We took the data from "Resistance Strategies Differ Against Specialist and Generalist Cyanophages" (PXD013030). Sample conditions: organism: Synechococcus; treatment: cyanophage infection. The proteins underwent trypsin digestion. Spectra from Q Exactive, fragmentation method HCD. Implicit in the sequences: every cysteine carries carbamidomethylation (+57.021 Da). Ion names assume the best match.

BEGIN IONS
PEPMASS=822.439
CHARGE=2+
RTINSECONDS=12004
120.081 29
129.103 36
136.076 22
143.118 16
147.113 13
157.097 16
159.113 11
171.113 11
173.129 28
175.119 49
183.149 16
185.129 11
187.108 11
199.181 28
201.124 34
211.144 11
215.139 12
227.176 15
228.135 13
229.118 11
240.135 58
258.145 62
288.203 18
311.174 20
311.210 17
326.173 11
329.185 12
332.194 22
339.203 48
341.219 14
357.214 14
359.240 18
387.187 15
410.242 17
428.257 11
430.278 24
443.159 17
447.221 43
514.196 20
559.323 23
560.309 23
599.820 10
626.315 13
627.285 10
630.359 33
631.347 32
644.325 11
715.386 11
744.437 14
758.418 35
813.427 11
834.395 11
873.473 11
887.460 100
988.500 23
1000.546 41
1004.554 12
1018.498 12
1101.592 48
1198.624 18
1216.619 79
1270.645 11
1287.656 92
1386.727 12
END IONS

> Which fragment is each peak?
y1 175.119; y2 288.203; y3 359.240; y4 430.278; y5 559.323; y6 630.359; y7 758.418; y8 887.460; y9 1000.546; y10 1101.592; y11 1216.619; y12 1287.656; y13 1386.727; b2 157.097; b3 258.145; b4 357.214; b7 644.325; b3-18 240.135; b4-18 339.203; b5-18 410.242; b7-18 626.315; a2 129.103; precursor-18^2 813.427; int(VA-28) 143.118; int(VA) 171.113; int(VT-28) 173.129; int(AI) 185.129; int(VT) 201.124; int(TI) 215.139; int(TVAD) 387.187

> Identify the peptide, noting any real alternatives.
GVTVADTIEQAEAAIR, confident

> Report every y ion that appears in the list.
y1, y2, y3, y4, y5, y6, y7, y8, y9, y10, y11, y12 and y13.

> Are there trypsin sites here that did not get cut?
There are none.